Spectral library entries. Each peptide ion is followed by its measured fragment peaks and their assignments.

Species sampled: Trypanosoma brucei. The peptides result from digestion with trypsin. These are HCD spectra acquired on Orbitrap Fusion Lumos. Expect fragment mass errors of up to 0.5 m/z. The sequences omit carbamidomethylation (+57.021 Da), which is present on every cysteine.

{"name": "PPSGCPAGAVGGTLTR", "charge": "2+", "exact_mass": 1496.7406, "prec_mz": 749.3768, "mz": [129.2, 133.1, 157.2, 167.2, 175.2, 185.2, 195.2, 224.2, 242.2, 259.2, 282.2, 297.2, 305.2, 311.2, 339.3, 356.3, 374.3, 396.3, 402.3, 403.2, 408.3, 471.3, 472.3, 499.3, 500.5, 547.4, 570.4, 580.5, 604.4, 605.5, 639.5, 667.4, 692.1, 698.4, 701.0, 701.6, 703.6, 704.6, 727.5, 731.4, 740.5, 741.1, 774.5, 795.5, 831.5, 832.5, 894.5, 902.6, 903.6, 981.6, 982.6, 999.7, 1000.7, 1091.6, 1109.6, 1159.7, 1160.7, 1216.7, 1217.7, 1222.7, 1303.7, 1304.7, 1400.8, 1401.8], "int": [262, 370, 364, 500, 1245, 610, 547, 293, 506, 779, 747, 331, 327, 643, 620, 566, 1388, 280, 1985, 257, 739, 1592, 274, 2213, 1623, 341, 354, 340, 1525, 281, 435, 398, 273, 253, 3895, 2033, 1334, 344, 518, 402, 879, 745, 610, 530, 2096, 686, 490, 1040, 403, 254, 319, 10000, 4495, 294, 308, 973, 418, 1622, 828, 301, 2922, 1577, 2149, 1348], "annotation": ["", "", "y1-H2O", "a2", "y1", "", "b2", "", "", "y2-NH3", "b3", "", "", "a4", "b4", "", "", "", "", "", "", "a5", "", "b5", "", "y5", "", "y12 2+", "y6", "y6 isotope", "a7", "b7", "", "", "y15 2+", "", "y7", "y7 isotope", "", "", "parent-H2O 2+", "", "y8", "b9", "y9", "y9 isotope", "b10", "y10", "y10 isotope", "y11-H2O", "y11-NH3", "y11", "y11 isotope", "b13-H2O", "b13", "y12", "y12 isotope", "y13", "y13 isotope", "b14", "y14", "y14 isotope", "y15", "y15 isotope"]}
Reliability: high, 99%